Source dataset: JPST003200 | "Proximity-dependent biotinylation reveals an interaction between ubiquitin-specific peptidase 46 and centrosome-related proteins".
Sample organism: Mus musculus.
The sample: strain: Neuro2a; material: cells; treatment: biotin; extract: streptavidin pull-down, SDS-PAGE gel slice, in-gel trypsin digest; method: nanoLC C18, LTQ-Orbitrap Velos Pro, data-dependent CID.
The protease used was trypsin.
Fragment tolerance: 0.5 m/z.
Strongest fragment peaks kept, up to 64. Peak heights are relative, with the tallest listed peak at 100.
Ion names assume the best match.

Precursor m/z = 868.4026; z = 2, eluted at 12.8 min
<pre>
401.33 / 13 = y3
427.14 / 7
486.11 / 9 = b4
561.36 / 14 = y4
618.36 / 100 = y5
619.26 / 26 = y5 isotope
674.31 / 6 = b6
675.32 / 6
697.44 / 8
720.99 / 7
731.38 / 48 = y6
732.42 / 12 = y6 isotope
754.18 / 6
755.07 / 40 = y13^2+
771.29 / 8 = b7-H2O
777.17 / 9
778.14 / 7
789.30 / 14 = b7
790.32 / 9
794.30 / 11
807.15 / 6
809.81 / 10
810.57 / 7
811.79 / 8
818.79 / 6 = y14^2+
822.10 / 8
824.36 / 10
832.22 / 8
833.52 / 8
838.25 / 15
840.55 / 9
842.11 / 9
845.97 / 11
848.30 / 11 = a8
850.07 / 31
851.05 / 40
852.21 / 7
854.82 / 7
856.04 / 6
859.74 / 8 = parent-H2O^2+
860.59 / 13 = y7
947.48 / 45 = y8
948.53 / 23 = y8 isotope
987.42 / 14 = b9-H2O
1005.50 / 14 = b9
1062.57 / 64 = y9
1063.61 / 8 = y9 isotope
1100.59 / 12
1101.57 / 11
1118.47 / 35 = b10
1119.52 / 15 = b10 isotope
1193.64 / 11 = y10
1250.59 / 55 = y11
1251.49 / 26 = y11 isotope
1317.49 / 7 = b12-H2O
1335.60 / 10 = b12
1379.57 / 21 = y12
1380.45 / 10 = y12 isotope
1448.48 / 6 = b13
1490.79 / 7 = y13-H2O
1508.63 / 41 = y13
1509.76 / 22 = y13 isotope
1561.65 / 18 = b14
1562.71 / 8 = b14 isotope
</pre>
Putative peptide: VQEEGMDSEIGC[Carbamidomethyl]LIR
Match confidence: 99%
Competing matches: none in contention
Calculated monoisotopic mass: 1734.7917 Da
Explained intensity: 73%
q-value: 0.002
Observed mass: 1734.791 Da
Order taken from the database: none